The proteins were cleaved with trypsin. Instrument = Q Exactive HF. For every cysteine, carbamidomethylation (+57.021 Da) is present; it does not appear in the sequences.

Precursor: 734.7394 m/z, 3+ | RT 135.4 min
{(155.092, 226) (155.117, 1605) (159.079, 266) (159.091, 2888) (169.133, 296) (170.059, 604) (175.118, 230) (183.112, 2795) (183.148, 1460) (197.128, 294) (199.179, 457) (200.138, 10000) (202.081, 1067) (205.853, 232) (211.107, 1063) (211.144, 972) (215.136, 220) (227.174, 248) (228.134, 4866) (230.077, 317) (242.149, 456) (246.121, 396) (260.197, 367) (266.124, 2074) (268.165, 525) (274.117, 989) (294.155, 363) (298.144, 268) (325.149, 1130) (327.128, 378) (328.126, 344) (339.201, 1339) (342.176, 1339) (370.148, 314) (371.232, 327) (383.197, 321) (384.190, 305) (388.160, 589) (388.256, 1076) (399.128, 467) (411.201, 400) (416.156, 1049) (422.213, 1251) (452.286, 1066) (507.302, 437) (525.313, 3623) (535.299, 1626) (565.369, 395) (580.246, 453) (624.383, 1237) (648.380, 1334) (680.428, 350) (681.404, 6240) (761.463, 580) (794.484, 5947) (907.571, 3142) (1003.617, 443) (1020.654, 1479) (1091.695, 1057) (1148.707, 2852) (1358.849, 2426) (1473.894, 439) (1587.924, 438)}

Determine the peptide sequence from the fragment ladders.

The 3+ precursor at m/z 734.7394 corresponds to a neutral mass of 2201.196 Da.

The y series goes from the C-terminus, and its starting value is water plus a proton (19.018):
y2 260.197: +241.179 = a gap consistent with K + L/I
y3 388.256: +128.059 = Q
y4 525.313: +137.057 = H
y5 624.383: +99.070 = V
y6 681.404: +57.021 = G
y7 794.484: +113.080 = L/I
y8 907.571: +113.087 = L/I
y9 1020.654: +113.083 = L/I
y10 1091.695: +71.041 = A
y11 1148.707: +57.012 = G
y13 1358.849: +210.142 = a gap consistent with L/I + P
y14 1473.894: +115.045 = D
y15 1587.924: +114.030 = N
Intact peptide (MH+) less the final y ion: 614.28 = residues not identified by this step

b series from the N-terminal end, starting value H+ (1.007):
b2 228.134: +227.127 = a gap consistent with A + R, or L/I + N, or Q + V
b3 342.176: +114.042 = N

Given the precursor mass, the b ion at 342.176 and the y ion at 1587.924 break bonds that are 273.11 apart: a gap consistent with C(+57.02) + L/I, or S + W

Putting the steps together: <gap 227.127>N<gap 273.11>ND<gap 210.142>GALLLGVHQ<gap 241.179>. This is not a full sequence. Mass does not tell L from I, so L stands for either.

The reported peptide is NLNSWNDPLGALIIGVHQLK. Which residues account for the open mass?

NL accounts for the 227.127 gap (calc. 227.127).
SW accounts for the 273.11 gap (calc. 273.111).
PL accounts for the 210.142 gap (calc. 210.137).
LK accounts for the 241.179 gap (calc. 241.179).
Total: 2201.196 Da calculated, 2201.196 Da from the precursor.

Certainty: very high, 99%
Peak annotations: imm(W) at 159.091, int(PL-CO) at 183.148, int(LI-CO) at 199.179, a2 at 200.138, int(NS) at 202.081, b2-NH3 at 211.107, int(PL) at 211.144, int(LI) at 227.174, b2 at 228.134, int(ND) at 230.077, int(QL) at 242.149, int(SW-CO) at 246.121, y2 at 260.197, int(HQ) at 266.124, int(PLG) at 268.165, int(SW) at 274.117, int(GVH) at 294.155, b3-NH3 at 325.149, int(NDP) at 327.128, int(PLGA) at 339.201, b3 at 342.176, int(NSW-H2O) at 370.148, y3-NH3 at 371.232, int(NSW) at 388.160, y3 at 388.256, b4-H2O at 411.201, int(WND) at 416.156, int(GVHQ) at 422.213, int(PLGAL) at 452.286, y4-H2O at 507.302, y4 at 525.313, int(PLGALI) at 565.369, y5 at 624.383, y6 at 681.404, y7 at 794.484, y8 at 907.571, y9-NH3 at 1003.617, y9 at 1020.654, y10 at 1091.695, y11 at 1148.707, y13 at 1358.849, y14 at 1473.894, y15 at 1587.924